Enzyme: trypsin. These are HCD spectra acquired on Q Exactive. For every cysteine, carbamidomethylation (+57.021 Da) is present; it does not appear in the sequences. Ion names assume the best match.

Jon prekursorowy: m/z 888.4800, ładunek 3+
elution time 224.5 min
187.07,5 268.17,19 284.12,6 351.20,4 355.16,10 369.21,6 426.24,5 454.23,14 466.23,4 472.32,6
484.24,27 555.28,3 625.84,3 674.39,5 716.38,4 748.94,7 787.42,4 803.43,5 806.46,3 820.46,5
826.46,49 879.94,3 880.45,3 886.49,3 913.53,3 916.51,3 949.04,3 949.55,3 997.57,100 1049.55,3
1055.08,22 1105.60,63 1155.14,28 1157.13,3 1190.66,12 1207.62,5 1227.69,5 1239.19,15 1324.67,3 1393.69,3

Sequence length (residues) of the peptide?
It contains 25 residues.

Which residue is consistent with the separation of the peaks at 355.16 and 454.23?
Taking the difference yields 99.07, in agreement with valine (V), residue mass 99.07.

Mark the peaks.
997.57,y18^2
1105.60,y20^2
826.46,y23^3
1155.14,y21^2
484.24,int(PAVTD)
1055.08,y19^2
268.17,int(PAV)
1239.19,y23^2
454.23,b5
1190.66,y22^2
355.16,b4
748.94,y13^2
472.32,y4
284.12,b3
369.21,int(PAVT)
187.07,b2
803.43,y7
1227.69,y11
426.24,a5
674.39,y6
949.55,y17^2 iso1
555.28,b6
916.51,y8
806.46,y14^2
913.53,y16^2
949.04,y17^2

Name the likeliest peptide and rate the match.
GEPAVTDPATLDRLPTLLESDLLAR (99%)